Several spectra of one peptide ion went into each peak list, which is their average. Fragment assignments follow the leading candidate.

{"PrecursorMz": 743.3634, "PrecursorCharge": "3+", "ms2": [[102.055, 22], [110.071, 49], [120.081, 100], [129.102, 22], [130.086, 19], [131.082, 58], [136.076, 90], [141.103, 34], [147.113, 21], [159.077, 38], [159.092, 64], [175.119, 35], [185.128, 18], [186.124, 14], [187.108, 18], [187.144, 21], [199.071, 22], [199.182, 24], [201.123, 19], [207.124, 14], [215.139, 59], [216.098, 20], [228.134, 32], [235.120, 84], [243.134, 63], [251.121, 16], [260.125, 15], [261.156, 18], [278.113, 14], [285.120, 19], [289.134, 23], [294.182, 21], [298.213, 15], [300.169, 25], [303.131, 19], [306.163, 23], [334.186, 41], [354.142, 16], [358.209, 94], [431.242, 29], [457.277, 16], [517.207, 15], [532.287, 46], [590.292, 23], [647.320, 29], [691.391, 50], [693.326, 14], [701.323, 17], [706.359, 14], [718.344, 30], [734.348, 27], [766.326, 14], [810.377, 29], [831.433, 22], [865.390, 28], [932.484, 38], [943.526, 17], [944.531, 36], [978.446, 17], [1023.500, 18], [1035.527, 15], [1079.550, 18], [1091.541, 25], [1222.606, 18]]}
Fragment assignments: 102.055 immonium E | 110.071 immonium H | 120.081 immonium F | 129.102 y1-H2O | 130.086 y1-NH3 | 136.076 immonium Y | 147.113 y1 | 215.139 a2 | 243.134 b2 | 294.182 y2 | 354.142 N(deam)TH internal | 431.242 y3 | 517.207 YN(deam)TH internal | 532.287 y4 | 647.320 y5 | 810.377 y6 | 1023.500 y8
Proposed peptide: IEESEIN(deam)YLLNVYN(deam)THFK 0.85; or IEESEINYLLN(deam)VYN(deam)THFK 0.15
The doubt is over which residue is modified.
Mods: deamidation on N7 and deamidation on N14
Calculated monoisotopic mass: 2227.0685 Da
Bond coverage: 8 of 17
Protein: Aerobic glycerol-3-phosphate dehydrogenase (glpD, P13035)
Position in protein: 284-301
Species: Escherichia coli
Stretches of unproven order: I1-E2, E3-L10, N11-V12

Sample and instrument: In terms of species, the sample is from Escherichia coli. Fragmentation | HCD.